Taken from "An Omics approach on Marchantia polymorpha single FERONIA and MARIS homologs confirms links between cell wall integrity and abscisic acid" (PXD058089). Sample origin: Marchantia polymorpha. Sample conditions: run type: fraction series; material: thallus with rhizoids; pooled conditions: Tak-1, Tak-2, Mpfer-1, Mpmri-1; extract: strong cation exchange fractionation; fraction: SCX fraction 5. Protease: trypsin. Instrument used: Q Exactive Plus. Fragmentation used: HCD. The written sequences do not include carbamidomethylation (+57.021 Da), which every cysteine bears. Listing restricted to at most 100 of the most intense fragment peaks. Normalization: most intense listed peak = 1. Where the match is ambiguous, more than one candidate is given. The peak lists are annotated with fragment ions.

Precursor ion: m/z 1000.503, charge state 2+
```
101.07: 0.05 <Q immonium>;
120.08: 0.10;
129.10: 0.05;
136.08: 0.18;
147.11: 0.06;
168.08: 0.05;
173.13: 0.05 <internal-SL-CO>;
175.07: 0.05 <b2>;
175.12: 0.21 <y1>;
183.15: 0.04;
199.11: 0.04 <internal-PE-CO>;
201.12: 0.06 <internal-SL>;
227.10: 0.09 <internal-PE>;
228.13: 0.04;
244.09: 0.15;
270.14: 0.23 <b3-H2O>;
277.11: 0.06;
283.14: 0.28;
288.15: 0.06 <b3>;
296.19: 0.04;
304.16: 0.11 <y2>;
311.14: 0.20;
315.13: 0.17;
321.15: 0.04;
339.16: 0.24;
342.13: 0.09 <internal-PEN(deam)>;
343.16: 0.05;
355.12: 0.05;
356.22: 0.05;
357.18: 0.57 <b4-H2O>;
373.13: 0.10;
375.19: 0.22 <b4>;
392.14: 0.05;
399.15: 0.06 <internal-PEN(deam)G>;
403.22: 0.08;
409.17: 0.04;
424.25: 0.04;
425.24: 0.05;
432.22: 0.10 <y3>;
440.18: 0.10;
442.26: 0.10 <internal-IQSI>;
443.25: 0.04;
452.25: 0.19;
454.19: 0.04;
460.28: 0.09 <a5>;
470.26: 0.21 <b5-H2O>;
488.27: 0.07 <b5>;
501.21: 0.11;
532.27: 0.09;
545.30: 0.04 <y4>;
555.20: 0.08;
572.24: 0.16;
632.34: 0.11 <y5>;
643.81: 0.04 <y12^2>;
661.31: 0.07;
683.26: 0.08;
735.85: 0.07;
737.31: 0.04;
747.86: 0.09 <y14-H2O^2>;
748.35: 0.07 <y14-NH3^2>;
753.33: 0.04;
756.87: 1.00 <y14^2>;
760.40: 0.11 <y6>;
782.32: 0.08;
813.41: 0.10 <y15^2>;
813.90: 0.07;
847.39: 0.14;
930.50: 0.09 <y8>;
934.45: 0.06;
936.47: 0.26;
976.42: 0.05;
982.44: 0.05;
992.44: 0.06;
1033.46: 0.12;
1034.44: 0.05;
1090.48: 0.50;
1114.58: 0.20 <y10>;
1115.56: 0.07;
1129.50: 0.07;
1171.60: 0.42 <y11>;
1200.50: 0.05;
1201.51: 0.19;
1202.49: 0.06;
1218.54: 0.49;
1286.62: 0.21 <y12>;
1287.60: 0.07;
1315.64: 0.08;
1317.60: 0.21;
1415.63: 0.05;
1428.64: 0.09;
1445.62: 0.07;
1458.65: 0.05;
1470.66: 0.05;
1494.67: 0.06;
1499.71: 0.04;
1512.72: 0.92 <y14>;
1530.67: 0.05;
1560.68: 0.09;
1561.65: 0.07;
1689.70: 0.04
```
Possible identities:
1) SSLSLPEN(deam)GPSGIQSIQER (prob. 0.99)
Mods: deamidation on N8
Calculated monoisotopic mass: 1998.9858 Da
Matched intensity: 47%
Bonds covered: 14 of 18
Precursor neutral mass: 1998.991 Da